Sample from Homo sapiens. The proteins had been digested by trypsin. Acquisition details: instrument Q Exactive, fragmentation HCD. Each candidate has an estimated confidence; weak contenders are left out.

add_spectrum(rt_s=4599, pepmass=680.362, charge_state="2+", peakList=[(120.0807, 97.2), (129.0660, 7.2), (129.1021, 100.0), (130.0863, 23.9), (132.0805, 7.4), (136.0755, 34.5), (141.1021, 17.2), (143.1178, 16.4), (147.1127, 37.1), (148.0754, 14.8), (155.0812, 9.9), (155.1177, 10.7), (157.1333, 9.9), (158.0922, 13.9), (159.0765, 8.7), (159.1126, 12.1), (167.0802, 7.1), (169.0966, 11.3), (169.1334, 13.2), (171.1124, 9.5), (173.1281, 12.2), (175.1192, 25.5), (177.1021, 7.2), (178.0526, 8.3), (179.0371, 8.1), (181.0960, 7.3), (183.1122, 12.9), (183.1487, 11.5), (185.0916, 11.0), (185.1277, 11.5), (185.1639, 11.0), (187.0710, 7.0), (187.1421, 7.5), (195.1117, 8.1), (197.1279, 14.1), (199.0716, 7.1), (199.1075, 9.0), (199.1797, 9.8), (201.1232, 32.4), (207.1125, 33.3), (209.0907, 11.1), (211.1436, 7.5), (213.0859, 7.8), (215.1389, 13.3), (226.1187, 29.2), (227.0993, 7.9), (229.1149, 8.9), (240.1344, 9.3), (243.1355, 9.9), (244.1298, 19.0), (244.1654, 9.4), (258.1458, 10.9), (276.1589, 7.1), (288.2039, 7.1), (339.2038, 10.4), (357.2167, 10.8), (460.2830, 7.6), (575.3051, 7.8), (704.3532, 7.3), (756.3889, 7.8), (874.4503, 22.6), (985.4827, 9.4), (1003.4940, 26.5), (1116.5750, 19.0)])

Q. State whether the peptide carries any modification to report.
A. Yes: deamidation on N1 and deamidation on Q11.

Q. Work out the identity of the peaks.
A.
129.1021	y1-H2O+
130.0863	y1-NH3+
147.1127	y1+
226.1187	b2-H2O+
227.0993	b2-NH3+
244.1298	b2+
258.1458	y2-H2O+
276.1589	y2+
339.2038	b3-H2O+
357.2167	b3+
460.2830	y4+
575.3051	y5+
704.3532	y6+
874.4503	y8+
985.4827	y9-H2O+
1003.4940	y9+
1116.5750	y10+

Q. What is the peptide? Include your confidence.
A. N[Deamidated]KLEGLEDALQ[Deamidated]K (confidence 0.98)

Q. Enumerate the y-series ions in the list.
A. y1, y2, y4, y5, y6, y8, y9 and y10.

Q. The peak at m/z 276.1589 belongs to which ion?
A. That's y2+ at m/z 276.1589, in other words the last 2 residues (QK), charge 1+.

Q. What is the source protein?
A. Keratin, type II cytoskeletal 6A (KRT6A, P02538), residues 425 to 436 (other genes whose proteins hold it: 2).

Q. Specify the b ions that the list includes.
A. b2 and b3.